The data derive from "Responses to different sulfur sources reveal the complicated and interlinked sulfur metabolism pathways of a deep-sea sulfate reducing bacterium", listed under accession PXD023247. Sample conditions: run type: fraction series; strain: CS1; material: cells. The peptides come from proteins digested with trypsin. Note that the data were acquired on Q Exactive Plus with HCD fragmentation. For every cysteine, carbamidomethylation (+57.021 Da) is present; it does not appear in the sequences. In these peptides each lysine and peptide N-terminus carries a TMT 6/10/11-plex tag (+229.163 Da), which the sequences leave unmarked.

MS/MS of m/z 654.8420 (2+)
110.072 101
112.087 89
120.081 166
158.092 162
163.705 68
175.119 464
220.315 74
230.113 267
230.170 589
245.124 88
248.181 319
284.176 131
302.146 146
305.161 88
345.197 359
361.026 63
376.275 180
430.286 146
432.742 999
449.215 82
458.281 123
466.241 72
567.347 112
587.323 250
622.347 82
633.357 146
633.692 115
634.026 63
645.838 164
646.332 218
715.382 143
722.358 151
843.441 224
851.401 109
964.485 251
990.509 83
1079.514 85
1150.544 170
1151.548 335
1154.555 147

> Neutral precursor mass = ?
1307.669 Da, calculated as (m/z − 1.00728) × 2.

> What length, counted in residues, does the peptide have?
9 residues long.

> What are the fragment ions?
immonium R-NH3	112.087
immonium F	120.081
y1-NH3	158.092
y1	175.119
cleaved tag	230.170
y2-NH3	245.124
y3-NH3	302.146
b1	345.197
a2	430.286
y4-NH3	449.215
b2	458.281
y4	466.241
b3	587.323
prec-H2O^2	645.838
prec-NH3^2	646.332
b4	715.382
y6	722.358
b5	843.441
y7	851.401
y8	964.485
b6	990.509

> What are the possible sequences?
DIEQQFGSR
Match confidence: almost certain
Other possibilities: none

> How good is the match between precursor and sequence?
The theoretical m/z is 654.8409, which gives an error of +1.7 ppm.

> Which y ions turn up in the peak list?
y1, y4, y6, y7 and y8.

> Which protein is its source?
DUF2339 domain-containing protein (E8L03_15255, A0ABX6NHT6), residues 202 to 210 (not unique: other genes encoding it, 1).